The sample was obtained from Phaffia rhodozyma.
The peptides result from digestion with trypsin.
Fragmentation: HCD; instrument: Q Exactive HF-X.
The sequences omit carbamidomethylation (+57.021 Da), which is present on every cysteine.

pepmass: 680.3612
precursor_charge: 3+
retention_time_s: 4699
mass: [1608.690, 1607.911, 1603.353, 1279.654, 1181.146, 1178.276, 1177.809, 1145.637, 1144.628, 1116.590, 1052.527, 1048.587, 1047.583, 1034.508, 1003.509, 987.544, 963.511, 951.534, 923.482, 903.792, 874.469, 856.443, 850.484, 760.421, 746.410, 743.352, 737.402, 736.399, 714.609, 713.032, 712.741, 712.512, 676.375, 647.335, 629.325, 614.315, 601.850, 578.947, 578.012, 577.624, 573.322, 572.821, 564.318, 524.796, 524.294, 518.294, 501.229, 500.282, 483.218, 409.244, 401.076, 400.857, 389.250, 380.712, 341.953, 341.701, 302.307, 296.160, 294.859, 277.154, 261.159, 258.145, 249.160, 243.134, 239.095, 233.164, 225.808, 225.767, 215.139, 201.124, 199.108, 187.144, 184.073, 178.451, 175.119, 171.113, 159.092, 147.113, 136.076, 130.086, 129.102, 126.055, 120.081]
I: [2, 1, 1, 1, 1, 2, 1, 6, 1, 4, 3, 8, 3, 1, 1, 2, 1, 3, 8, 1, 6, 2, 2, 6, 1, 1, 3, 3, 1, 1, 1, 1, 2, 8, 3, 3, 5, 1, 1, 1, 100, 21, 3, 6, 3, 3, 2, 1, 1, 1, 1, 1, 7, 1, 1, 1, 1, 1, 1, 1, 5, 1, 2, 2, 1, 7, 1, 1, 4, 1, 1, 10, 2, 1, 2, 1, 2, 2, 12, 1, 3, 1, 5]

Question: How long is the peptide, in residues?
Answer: Residue count: 15.

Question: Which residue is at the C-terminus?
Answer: Lysine [K].

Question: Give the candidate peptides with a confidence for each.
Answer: LFLKEDQLEYLEEK(gg)K
Assignment confidence: 99%

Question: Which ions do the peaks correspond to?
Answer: 136.076: Y immonium; 647.335: y4; 923.482: y6; 233.164: a2; 389.250: y2; 760.421: y5; 874.469: b7; 120.081: F immonium; 261.159: b2; 1116.590: b9; 129.102: y1-H2O; 518.294: y3; 629.325: y4-H2O; 1052.527: y7; 614.315: int LEEK(gg); 147.113: y1; 987.544: b8; 501.229: int EEK(gg); 856.443: b7-H2O; 500.282: y3-H2O; 746.410: b6; 130.086: y1-NH3; 1279.654: b10; 1034.508: y7-H2O; 380.712: y5 2+; 483.218: int EEK(gg)-H2O
Another precursor seems to contribute: TLPPTLSYTPLR, 2+, precursor 679.89. Ions: 175.119: y1; 215.139: b2; 409.244: b4; 736.399: y6; 1047.583: y9; 1144.628: y10